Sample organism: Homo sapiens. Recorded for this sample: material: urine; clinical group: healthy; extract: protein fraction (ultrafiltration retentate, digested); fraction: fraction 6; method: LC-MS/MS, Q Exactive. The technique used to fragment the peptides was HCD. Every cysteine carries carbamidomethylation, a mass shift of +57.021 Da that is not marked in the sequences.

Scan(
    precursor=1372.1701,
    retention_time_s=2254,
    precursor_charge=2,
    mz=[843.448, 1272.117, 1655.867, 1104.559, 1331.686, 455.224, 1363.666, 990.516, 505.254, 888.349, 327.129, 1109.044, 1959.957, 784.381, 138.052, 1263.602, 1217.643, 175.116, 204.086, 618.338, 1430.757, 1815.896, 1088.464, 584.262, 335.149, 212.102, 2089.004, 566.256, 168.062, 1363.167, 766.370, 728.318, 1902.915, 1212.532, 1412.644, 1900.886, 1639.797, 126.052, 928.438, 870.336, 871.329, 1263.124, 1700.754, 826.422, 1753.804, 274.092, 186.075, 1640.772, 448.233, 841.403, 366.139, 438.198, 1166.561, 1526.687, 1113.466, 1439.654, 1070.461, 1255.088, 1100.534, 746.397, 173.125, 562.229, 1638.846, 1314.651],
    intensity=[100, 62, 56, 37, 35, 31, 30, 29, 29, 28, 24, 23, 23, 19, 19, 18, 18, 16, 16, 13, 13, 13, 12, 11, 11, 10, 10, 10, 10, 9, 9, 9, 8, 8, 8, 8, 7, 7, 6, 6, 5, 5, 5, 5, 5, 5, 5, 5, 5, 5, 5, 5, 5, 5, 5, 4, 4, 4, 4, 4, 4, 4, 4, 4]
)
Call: SLPNDKEGSCPQVNINFPQLGLCR, 99%
Chemical formula: C116H187N35O38S2
Backbone bonds with an ion: 19 of 23
Taxon: Homo sapiens
Observed mass: 2742.326 Da
Order taken from the database: S1-L2, P3-N4, P11-Q12, C23-R24
Interpreted peaks:
y2	335.15
y3	448.23
y4	505.25
y5	618.34
y6	746.40
y7	843.45
y8	990.52
y9	1104.56
y10	1217.64
y11	1331.69
y12	1430.76
y14	1655.87
y15	1815.90
y16	1902.92
y17	1959.96
y18	2089.00
y19^2+	1109.04
y20^2+	1166.56
y22^2+	1272.12
b7	784.38
b8	841.40
b9	928.44
b10	1088.46
b13	1412.64
b14	1526.69
b16	1753.80
b17	1900.89
y7-NH3	826.42
y11-NH3	1314.65
y14-NH3	1638.85
y19-NH3^2+	1100.53
y22-NH3^2+	1263.60
b7-H2O	766.37
b10-H2O	1070.46
a2	173.13
prec-H2O^2+	1363.17
int. PN	212.10
int. PND	327.13
int. PNDK	455.22
int. PNDKE	584.26